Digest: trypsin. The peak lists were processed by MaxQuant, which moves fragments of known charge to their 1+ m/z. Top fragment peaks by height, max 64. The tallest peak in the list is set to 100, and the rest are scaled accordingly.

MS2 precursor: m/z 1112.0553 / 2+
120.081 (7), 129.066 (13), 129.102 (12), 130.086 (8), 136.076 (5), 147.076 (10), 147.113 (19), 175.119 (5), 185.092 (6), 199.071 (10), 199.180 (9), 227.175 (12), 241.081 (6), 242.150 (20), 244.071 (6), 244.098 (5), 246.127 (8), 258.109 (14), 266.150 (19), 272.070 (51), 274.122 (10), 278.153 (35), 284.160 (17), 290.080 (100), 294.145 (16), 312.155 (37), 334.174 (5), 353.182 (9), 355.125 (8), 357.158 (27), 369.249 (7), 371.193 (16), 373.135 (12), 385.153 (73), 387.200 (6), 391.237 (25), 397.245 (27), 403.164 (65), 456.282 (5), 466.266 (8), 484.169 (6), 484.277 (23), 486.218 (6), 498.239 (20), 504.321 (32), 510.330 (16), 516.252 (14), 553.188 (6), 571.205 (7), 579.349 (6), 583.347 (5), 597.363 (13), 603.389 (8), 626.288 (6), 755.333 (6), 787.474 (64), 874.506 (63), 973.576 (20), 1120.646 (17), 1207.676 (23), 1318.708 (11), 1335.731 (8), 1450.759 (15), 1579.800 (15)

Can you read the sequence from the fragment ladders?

With m/z 1112.0553 and charge 2+, the precursor has a neutral mass of 2222.096 Da.

The y series goes from the C-terminus, and its starting value is water plus a proton (19.018):
y1 147.113: +128.095 = K
y2 278.153: +131.040 = M
y3 391.237: +113.084 = L/I
y4 504.321: +113.084 = L/I
y5 603.389: +99.068 = V
y7 787.474: +184.085 = perhaps P + S (order unknown)
y8 874.506: +87.032 = S
y9 973.576: +99.070 = V
y10 1120.646: +147.070 = F
y11 1207.676: +87.030 = S
y12 1335.731: +128.055 = Q
y13 1450.759: +115.028 = D
y14 1579.800: +129.041 = E
From the last y ion to the whole peptide (MH+): 643.30 = an unread stretch

Start at 1.007 (a proton) and follow the b series from the N-terminus:
b2 290.080: +289.073 = perhaps C(+57.02) + E (order unknown)
b3 403.164: +113.084 = L/I
b4 516.252: +113.088 = L/I

The complement of y 1579.800 lies 128.06 from b 516.252: Q

Sequence with mass gaps: (289.073 Da)LLQEDQSFVS(184.085 Da)VLLMK. L stands for leucine or isoleucine, which have the same mass.

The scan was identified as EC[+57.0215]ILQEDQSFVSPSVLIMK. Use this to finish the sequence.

289.073: EC[+57.0215], 289.073 by calculation
184.085: PS, 184.085 by calculation
The peptide's calculated mass is 2222.096 Da.

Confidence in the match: 99%
Marked peaks:
F immonium: 120.081
y1-H2O: 129.102
y1-NH3: 130.086
y1: 147.113
SP internal: 185.092
IL-CO internal: 199.180
IL internal: 227.175
LQ internal: 242.150
C[+57.0215]I-CO internal: 246.127
QE internal: 258.109
VSP-H2O internal: 266.150
b2-H2O: 272.070
C[+57.0215]I internal: 274.122
y2: 278.153
VSP internal: 284.160
b2: 290.080
SFV internal: 334.174
LQE-H2O internal: 353.182
QED-H2O internal: 355.125
LQE internal: 371.193
QED internal: 373.135
b3-H2O: 385.153
y3: 391.237
PSVL internal: 397.245
b3: 403.164
ILQE internal: 484.277
LQED internal: 486.218
b4-H2O: 498.239
y4: 504.321
PSVLI internal: 510.330
b4: 516.252
y5: 603.389
b6-H2O: 755.333
y7: 787.474
y8: 874.506
y9: 973.576
y10: 1120.646
y11: 1207.676
y12-NH3: 1318.708
y12: 1335.731
y13: 1450.759
y14: 1579.800